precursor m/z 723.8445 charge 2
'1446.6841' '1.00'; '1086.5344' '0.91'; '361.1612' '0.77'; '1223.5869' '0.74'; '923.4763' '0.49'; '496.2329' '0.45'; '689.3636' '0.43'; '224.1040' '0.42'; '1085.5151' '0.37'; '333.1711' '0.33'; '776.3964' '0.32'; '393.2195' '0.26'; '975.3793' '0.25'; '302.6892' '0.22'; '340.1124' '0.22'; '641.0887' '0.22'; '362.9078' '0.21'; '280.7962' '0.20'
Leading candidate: no reliable match

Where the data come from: Source species: Homo sapiens. Protein digestion was performed with trypsin. The instrument used was Q Exactive HF-X. Peaks come from MaxQuant's processed lists, in which most multiply charged fragments are given as 1+.